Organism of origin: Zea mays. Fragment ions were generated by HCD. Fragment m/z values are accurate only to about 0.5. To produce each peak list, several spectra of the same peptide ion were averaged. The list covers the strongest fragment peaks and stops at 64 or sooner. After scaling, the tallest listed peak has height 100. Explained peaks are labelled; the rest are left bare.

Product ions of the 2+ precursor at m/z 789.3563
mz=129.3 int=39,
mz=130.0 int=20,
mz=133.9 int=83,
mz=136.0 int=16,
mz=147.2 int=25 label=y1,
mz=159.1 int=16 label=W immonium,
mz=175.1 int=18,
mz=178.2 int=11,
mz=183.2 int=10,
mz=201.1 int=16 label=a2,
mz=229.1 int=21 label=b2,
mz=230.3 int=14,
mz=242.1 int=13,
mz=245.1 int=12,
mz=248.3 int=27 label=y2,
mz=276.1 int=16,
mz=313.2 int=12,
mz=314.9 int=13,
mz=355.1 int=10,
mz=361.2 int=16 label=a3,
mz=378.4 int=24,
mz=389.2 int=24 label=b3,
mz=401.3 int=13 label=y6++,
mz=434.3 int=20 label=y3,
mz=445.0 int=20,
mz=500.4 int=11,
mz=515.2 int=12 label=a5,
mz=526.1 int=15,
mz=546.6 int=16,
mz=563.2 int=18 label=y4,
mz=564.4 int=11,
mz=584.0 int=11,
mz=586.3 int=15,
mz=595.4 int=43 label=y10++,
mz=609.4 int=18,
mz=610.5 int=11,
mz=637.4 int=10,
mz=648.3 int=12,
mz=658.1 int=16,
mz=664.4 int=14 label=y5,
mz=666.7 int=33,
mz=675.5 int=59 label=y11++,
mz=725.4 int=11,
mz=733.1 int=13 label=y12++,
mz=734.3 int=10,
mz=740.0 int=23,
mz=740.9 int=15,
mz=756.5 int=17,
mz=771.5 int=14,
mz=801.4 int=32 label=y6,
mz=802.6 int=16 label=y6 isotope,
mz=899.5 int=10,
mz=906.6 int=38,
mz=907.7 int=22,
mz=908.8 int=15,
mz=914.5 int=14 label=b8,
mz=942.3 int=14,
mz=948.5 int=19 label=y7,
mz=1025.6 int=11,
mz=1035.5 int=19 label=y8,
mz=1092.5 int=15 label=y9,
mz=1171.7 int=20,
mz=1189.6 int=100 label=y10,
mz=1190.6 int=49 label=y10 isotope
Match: IDC[Carbamidomethyl]PGSFHTEWTK
Confidence: firm, 99%
Competing matches: none
Mods: carbamidomethylation on C3 | Molecular formula: C70H100N18O22S | Bonds covered: 12 of 12 | Order not fixed by the main ion series: none